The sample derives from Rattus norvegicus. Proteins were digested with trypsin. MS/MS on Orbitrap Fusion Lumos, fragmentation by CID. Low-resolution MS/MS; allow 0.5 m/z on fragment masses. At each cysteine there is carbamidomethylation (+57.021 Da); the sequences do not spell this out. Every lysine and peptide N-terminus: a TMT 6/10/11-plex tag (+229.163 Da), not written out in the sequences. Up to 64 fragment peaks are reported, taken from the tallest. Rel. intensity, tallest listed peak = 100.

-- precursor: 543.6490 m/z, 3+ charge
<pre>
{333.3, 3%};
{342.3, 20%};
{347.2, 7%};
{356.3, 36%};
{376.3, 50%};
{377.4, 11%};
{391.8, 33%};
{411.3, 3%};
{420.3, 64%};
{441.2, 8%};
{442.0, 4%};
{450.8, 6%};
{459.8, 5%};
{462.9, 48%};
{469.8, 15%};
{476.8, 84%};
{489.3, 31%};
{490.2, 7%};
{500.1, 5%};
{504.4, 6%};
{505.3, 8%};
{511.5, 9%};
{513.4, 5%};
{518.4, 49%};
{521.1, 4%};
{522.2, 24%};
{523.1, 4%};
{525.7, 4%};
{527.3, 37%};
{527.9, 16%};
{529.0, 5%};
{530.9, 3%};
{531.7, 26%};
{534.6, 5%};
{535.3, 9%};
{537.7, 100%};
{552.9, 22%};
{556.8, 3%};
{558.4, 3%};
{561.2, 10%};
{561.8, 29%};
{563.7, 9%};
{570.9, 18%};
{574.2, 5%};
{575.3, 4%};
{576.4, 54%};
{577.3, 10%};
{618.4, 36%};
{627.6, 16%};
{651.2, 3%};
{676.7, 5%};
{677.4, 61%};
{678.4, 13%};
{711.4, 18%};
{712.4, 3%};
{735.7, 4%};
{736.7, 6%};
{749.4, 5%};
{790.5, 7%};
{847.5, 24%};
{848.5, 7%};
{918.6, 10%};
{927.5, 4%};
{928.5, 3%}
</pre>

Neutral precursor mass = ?
(m/z − 1.00728) × 3 = 1627.925 Da.

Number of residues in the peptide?
Residues: 11.

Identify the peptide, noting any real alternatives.
#1 EQSHAGLTSLK, 99%

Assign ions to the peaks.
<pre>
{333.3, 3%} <unassigned>;
{342.3, 20%} <unassigned>;
{347.2, 7%} <unassigned>;
{356.3, 36%} <b4 2+>;
{376.3, 50%} <y1>;
{377.4, 11%} <y1 isotope>;
{391.8, 33%} <b5 2+>;
{411.3, 3%} <unassigned>;
{420.3, 64%} <b6 2+>;
{441.2, 8%} <unassigned>;
{442.0, 4%} <unassigned>;
{450.8, 6%} <unassigned>;
{459.8, 5%} <y7 2+>;
{462.9, 48%} <unassigned>;
{469.8, 15%} <unassigned>;
{476.8, 84%} <b7 2+>;
{489.3, 31%} <y2>;
{490.2, 7%} <y2 isotope>;
{500.1, 5%} <unassigned>;
{504.4, 6%} <unassigned>;
{505.3, 8%} <unassigned>;
{511.5, 9%} <unassigned>;
{513.4, 5%} <unassigned>;
{518.4, 49%} <b8-H2O 2+>;
{521.1, 4%} <unassigned>;
{522.2, 24%} <unassigned>;
{523.1, 4%} <unassigned>;
{525.7, 4%} <unassigned>;
{527.3, 37%} <b8 2+>;
{527.9, 16%} <unassigned>;
{529.0, 5%} <unassigned>;
{530.9, 3%} <unassigned>;
{531.7, 26%} <unassigned>;
{534.6, 5%} <unassigned>;
{535.3, 9%} <unassigned>;
{537.7, 100%} <p-H2O 3+>;
{552.9, 22%} <unassigned>;
{556.8, 3%} <unassigned>;
{558.4, 3%} <y3-H2O>;
{561.2, 10%} <unassigned>;
{561.8, 29%} <b9-H2O 2+>;
{563.7, 9%} <unassigned>;
{570.9, 18%} <b9 2+>;
{574.2, 5%} <b3>;
{575.3, 4%} <unassigned>;
{576.4, 54%} <y3>;
{577.3, 10%} <y3 isotope>;
{618.4, 36%} <b10-H2O 2+>;
{627.6, 16%} <b10 2+ or y10-NH3 2+>;
{651.2, 3%} <unassigned>;
{676.7, 5%} <unassigned>;
{677.4, 61%} <y4>;
{678.4, 13%} <y4 isotope>;
{711.4, 18%} <b4>;
{712.4, 3%} <b4 isotope>;
{735.7, 4%} <unassigned>;
{736.7, 6%} <unassigned>;
{749.4, 5%} <unassigned>;
{790.5, 7%} <y5>;
{847.5, 24%} <y6>;
{848.5, 7%} <y6 isotope>;
{918.6, 10%} <y7>;
{927.5, 4%} <unassigned>;
{928.5, 3%} <unassigned>
</pre>

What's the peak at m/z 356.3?
m/z 356.3 = b4 2+; the first 4 residues (EQSH), charge 2+.